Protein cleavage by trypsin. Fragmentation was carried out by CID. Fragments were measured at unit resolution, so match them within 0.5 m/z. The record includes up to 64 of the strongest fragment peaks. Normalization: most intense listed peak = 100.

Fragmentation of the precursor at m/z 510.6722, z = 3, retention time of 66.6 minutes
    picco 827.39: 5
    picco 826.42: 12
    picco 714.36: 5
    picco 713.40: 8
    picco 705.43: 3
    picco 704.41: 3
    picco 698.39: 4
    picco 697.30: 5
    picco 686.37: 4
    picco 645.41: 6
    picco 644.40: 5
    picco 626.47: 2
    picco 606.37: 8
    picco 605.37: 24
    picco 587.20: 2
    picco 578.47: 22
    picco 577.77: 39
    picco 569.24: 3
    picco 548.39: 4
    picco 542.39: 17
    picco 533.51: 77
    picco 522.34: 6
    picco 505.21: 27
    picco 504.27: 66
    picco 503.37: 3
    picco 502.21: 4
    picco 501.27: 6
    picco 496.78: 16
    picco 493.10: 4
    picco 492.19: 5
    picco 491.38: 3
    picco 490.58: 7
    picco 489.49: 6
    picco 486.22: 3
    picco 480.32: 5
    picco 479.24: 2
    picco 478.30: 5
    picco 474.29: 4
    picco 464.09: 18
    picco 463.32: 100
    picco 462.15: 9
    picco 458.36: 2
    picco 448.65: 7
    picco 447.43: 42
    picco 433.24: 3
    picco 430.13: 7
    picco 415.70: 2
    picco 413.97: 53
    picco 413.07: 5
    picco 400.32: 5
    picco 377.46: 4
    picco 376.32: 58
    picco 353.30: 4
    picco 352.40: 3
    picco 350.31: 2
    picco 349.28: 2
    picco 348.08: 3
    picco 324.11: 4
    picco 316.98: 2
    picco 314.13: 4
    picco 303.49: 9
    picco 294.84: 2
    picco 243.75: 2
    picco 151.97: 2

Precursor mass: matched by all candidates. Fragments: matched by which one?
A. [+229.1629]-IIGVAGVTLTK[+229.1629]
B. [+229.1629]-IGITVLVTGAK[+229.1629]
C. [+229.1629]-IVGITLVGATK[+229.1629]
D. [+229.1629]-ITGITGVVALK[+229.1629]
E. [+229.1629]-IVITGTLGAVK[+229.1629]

B - [+229.1629]-IGITVLVTGAK[+229.1629].

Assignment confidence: 99%
Fragment ions:
463.32	b7^2
533.51	b9-H2O^2
504.27	y3
376.32	y1
413.97	b6^2
447.43	y2
577.77	b10^2
505.21	y3 iso1
605.37	y4
542.39	b9^2
826.42	b6
303.49	y4^2
713.40	b5
606.37	y4 iso1
827.39	b6 iso1
714.36	b5 iso1
377.46	y1 iso1
704.41	y5